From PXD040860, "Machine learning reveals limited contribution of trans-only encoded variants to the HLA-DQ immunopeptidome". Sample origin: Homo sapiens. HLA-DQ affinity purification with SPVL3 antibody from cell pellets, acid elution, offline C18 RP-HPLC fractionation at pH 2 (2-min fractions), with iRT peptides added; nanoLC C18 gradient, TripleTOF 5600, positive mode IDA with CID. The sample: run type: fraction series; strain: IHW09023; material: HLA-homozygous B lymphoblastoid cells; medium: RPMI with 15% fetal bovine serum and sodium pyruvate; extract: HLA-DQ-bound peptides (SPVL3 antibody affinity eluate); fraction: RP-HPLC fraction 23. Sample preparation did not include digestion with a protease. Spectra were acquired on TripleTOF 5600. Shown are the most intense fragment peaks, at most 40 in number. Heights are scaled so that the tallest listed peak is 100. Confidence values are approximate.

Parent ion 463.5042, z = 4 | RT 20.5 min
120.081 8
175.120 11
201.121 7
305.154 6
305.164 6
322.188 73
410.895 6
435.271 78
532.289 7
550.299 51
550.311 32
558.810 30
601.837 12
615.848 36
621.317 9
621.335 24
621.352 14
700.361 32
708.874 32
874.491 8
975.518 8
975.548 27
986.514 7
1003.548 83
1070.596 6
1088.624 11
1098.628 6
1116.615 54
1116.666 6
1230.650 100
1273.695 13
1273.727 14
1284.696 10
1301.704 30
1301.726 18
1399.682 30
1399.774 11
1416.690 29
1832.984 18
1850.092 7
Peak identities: 175.12 = y1 +R, 322.19 = y2 +F, 435.27 = y3 +L, 550.30 = y4 +D, 621.34 = y5 +A, 874.49 = b7, 1003.55 = b8 +E, 1116.62 = b9 +L, 558.81 = b9++, 1230.65 = b10 +N, 615.85 = b10++, 410.90 = b10+++, 1301.70 = b11 +A, 1416.69 = b12 +D, 708.87 = b12++, 305.16 = y2-NH3, 532.29 = y4-H2O, 986.51 = b8-NH3, 1098.63 = b9-H2O, 1284.70 = b11-NH3, 1399.68 = b12-NH3, 700.36 = b12-NH3++, 975.55 = a8, 1088.62 = a9, 1273.70 = a11, 120.08 = F immonium
ID: ITRARFEELNADLFR, 0.99
Chemical formula: C82H131N25O24 | Theoretical neutral mass: 1849.9799 Da | Precursor error: +4.2 ppm | Intensity explained: 82% | Backbone bonds with an ion: 8 of 14 | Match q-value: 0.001 | Stretches of unproven order: I1-E7